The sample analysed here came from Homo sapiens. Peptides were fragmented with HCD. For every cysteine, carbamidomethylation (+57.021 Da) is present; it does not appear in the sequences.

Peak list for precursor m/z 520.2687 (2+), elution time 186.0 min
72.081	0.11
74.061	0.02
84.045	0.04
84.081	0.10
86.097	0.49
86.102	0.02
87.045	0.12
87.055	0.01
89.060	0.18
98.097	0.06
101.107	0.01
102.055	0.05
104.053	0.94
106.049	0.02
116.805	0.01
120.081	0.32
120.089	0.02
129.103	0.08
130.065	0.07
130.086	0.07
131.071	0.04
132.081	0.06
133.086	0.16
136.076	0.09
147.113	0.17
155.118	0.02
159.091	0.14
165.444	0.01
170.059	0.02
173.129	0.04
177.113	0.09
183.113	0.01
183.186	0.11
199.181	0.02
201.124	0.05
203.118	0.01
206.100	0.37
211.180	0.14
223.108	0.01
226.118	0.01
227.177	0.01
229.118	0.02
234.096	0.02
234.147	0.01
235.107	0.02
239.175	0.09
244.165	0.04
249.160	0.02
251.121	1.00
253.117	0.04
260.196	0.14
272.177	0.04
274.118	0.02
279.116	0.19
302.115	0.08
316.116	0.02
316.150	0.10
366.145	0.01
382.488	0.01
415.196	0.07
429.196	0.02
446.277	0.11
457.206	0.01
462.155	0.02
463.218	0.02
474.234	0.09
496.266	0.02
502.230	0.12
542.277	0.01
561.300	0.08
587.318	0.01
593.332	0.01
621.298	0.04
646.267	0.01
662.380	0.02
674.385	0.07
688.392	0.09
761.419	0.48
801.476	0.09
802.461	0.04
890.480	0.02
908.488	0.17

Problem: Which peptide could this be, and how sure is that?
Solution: MFSLDWIK
Confidence in the match: 99%
Runners-up: nothing close

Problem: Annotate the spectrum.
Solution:
| m/z | ion |
|---|---|
| 251.121 | a2 |
| 104.053 | immonium M |
| 86.097 | immonium L/I |
| 761.419 | y6 |
| 120.081 | immonium F |
| 279.116 | b2 |
| 147.113 | y1 |
| 908.488 | y7 |
| 159.091 | immonium W |
| 260.196 | y2 |
| 502.230 | int. SLDW |
| 446.277 | y3 |
| 84.081 | immonium K-NH3 |
| 316.150 | int. SLD |
| 129.103 | y1-H2O |
| 561.300 | y4 |
| 302.115 | int. DW |
| 415.196 | int. LDW |
| 130.086 | y1-NH3 |
| 674.385 | y5 |
| 201.124 | int. SL |
| 173.129 | int. SL-CO |
| 274.118 | int. DW-CO |
| 463.218 | int. FSLD |
| 235.107 | int. FS |
| 890.480 | y7-H2O |
| 229.118 | int. LD |
| 366.145 | b3 |
| 183.113 | int. SL-H2O |
| 101.107 | immonium K |

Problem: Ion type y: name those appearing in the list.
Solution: y1, y2, y3, y4, y5, y6 and y7.

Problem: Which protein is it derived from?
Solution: Apoptotic protease-activating factor 1 (APAF1, O14727), residues 504 to 511.

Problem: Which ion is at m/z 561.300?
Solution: You are looking at y4 at m/z 561.300, which corresponds to the last 4 residues (DWIK), charge 1+.

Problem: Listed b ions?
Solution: b2 and b3.